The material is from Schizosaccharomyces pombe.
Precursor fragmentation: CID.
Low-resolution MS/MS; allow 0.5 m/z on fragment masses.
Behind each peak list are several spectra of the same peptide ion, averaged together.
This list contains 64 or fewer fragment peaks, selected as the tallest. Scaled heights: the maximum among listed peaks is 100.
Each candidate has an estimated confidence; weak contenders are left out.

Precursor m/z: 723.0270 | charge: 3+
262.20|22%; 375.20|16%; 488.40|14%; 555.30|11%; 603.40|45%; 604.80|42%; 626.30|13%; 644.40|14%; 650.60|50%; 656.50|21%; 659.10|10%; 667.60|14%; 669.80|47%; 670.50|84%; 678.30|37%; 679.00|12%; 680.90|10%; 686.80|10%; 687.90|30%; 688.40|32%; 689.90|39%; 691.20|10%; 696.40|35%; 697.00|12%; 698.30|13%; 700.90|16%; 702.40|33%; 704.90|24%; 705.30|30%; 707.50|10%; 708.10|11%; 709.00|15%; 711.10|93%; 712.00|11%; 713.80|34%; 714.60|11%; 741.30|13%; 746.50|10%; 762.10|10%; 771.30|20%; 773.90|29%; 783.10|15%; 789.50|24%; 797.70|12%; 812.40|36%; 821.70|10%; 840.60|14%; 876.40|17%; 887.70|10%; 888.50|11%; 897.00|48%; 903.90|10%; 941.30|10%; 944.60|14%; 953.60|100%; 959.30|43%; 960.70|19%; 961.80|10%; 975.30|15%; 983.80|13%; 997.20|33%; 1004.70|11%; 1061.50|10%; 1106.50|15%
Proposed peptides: {"LSPEQADAFFGQSSVDLISR": "99%"}
Mods: none | Monoisotopic mass: 2166.0593 Da | Bonds covered: 15 of 19 | Protein: Probable allantoicase (SPAC1F7.09c, Q09913) | Stretches of unproven order: L1-Q5
Peak labels: {"y2": 262.20, "y3": 375.20, "y4": 488.40, "b5": 555.30, "y5": 603.40, "y11^2+": 604.80, "b6": 626.30, "y12^2+": 678.30, "b13-H2O^2+": 680.90, "b13^2+": 689.90, "y6": 702.40, "y13^2+": 713.80, "b7": 741.30, "b15-H2O^2+": 773.90, "b15^2+": 783.10, "y7": 789.50, "b8": 812.40, "b16^2+": 840.60, "y8": 876.40, "b17^2+": 897.00, "b18-H2O^2+": 944.60, "b18^2+": 953.60, "b19^2+": 997.20, "y9": 1004.70, "y10": 1061.50, "b10": 1106.50}